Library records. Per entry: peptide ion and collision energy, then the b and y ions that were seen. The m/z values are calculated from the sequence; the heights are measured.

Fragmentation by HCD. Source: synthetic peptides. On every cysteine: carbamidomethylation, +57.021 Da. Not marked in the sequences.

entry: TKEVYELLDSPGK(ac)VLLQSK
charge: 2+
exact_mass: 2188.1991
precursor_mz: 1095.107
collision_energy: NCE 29
ions:
  147.113: 0.150  # y1
  230.150: 0.520  # b2
  234.145: 0.180  # y2
  359.193: 0.200  # b3
  362.203: 0.230  # y3
  458.261: 0.500  # b4
  475.287: 0.580  # y4
  588.372: 0.710  # y5
  621.324: 0.200  # b5
  687.440: 0.180  # y6
  750.367: 0.410  # b6
  863.451: 0.680  # b7
  976.535: 0.430  # b8
  980.536: 0.170  # y17^2+
  1011.620: 0.990  # y9
  1091.562: 0.380  # b9
  1098.652: 1.000  # y10
  1178.594: 0.500  # b10
  1213.679: 0.920  # y11
  1326.763: 0.900  # y12
  1439.847: 0.420  # y13
  1568.889: 0.230  # y14
  1731.953: 0.210  # y15

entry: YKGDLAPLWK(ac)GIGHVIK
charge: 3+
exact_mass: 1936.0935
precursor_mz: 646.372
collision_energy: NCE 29
ions:
  147.113: 0.170  # y1
  260.197: 0.120  # y2
  292.166: 0.210  # b2
  333.719: 0.020  # y6^2+
  349.187: 0.020  # b3
  359.265: 0.040  # y3
  362.229: 0.060  # y7^2+
  373.198: 0.100  # b7^2+
  447.282: 0.130  # y8^2+
  496.324: 0.070  # y4
  522.779: 0.020  # b9^2+
  540.322: 0.230  # y9^2+
  553.346: 0.290  # y5
  607.832: 0.050  # b10^2+
  645.390: 0.540  # y11^2+
  648.335: 0.440  # b6
  666.430: 0.110  # y6
  680.909: 0.130  # y12^2+
  723.451: 1.000  # y7
  737.451: 0.050  # y13^2+
  745.388: 0.020  # b7
  789.925: 0.080  # b14^2+
  823.475: 0.310  # y15^2+
  839.459: 0.080  # b15^2+
  858.472: 0.330  # b8
  887.522: 0.020  # y16^2+
  893.557: 0.450  # y8
  896.001: 0.020  # b16^2+
  1044.551: 0.100  # b9
  1079.636: 0.230  # y9
  1214.657: 0.020  # b10
  1289.773: 0.210  # y11

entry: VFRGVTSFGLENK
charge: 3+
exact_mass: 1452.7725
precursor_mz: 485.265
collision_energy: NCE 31
ions:
  147.113: 0.230  # y1
  252.145: 0.030  # y4^2+
  261.156: 0.320  # y2
  330.695: 0.040  # b6^2+
  354.190: 0.130  # y6^2+
  374.211: 0.020  # b7^2+
  390.198: 0.200  # y3
  460.267: 0.060  # b4
  503.282: 0.150  # y4
  559.335: 0.250  # b5
  560.304: 1.000  # y5
  604.325: 0.050  # y11^2+
  660.383: 0.170  # b6
  677.859: 0.120  # y12^2+
  707.372: 0.270  # y6
  747.415: 0.440  # b7
  794.404: 0.180  # y7
  894.483: 0.040  # b8
  895.452: 0.040  # y8
  951.505: 0.090  # b9

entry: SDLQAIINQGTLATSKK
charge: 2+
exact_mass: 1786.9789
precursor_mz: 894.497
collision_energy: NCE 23
ions:
  515.246: 0.667  # b5
  628.330: 0.667  # b6
  793.467: 0.667  # y15^2+
  1047.579: 0.667  # y10
  1160.663: 1.000  # y11
  1273.747: 0.667  # y12
  1344.785: 0.667  # y13

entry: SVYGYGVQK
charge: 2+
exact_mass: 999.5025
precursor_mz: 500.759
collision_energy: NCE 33
ions:
  147.113: 0.070  # y1
  187.108: 0.350  # b2
  275.171: 0.230  # y2
  350.171: 0.010  # b3
  374.240: 0.060  # y3
  407.708: 0.050  # y7^2+
  431.261: 0.250  # y4
  594.325: 0.240  # y5
  651.346: 0.660  # y6
  814.409: 1.000  # y7

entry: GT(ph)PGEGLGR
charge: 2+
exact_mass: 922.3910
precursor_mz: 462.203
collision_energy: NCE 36
ions:
  175.119: 0.110  # y1
  232.140: 0.060  # y2
  239.043: 0.020  # b2
  343.185: 0.370  # y7^2+
  345.224: 0.050  # y3
  402.246: 0.350  # y4
  531.289: 0.200  # y5
  588.310: 1.000  # y6
  685.363: 0.360  # y7

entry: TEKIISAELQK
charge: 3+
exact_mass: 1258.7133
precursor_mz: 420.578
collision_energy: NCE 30
ions:
  147.113: 0.430  # y1
  231.098: 0.240  # b2
  275.171: 0.300  # y2
  338.187: 0.030  # y6^2+
  359.193: 0.230  # b3
  372.219: 0.040  # b7^2+
  388.255: 0.590  # y3
  472.277: 0.640  # b4
  515.319: 0.100  # y9^2+
  517.298: 0.610  # y4
  585.361: 0.150  # b5
  588.335: 0.630  # y5
  672.393: 0.060  # b6
  675.367: 1.000  # y6
  788.451: 0.230  # y7
  872.472: 0.050  # b8
  901.535: 0.110  # y8